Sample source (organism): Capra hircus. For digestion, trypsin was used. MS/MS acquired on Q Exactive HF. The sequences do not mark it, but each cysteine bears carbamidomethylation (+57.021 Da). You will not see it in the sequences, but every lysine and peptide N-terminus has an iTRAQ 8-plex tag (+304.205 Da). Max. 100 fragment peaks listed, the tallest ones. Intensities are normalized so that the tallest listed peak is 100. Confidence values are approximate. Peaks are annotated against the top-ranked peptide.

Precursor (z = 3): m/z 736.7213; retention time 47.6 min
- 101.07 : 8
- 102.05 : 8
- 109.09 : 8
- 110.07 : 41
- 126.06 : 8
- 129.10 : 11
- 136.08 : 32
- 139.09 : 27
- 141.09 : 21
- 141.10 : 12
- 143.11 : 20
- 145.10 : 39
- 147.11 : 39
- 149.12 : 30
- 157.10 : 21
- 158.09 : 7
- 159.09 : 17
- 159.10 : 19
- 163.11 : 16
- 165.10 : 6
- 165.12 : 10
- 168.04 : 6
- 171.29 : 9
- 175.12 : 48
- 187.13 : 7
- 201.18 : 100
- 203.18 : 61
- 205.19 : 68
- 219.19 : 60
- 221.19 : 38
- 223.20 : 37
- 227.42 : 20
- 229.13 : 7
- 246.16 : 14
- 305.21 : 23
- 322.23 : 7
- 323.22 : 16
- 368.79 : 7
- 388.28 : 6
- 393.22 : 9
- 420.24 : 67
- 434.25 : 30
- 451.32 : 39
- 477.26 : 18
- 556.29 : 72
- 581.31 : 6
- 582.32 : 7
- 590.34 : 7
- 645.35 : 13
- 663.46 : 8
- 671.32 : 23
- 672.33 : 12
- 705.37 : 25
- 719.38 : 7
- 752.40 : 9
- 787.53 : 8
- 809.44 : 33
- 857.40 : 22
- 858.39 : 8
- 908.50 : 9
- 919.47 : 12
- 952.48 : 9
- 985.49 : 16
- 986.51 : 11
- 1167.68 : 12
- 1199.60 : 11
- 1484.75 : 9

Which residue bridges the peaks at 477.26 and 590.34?
That is a gap of 113.08, so it matches leucine or isoleucine (L/I) (residue mass 113.08).

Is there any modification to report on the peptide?
Yes. The peptide carries the following: deamidation on N1.

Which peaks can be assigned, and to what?
175.12 is y1, 246.16 is y2, 393.22 is y3, 556.29 is y4, 671.32 is y5, 857.40 is y6, 645.35 is y7²⁺, 752.40 is y9²⁺, 420.24 is b1, 477.26 is b2, 590.34 is b3, 705.37 is b4, 919.47 is b6, 158.09 is y1-NH3, 229.13 is y2-NH3, 136.08 is Imm-Y, 159.09 is Imm-W

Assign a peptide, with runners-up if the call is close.
N[+0.9840]GIDVDKWDYFAR (near certain)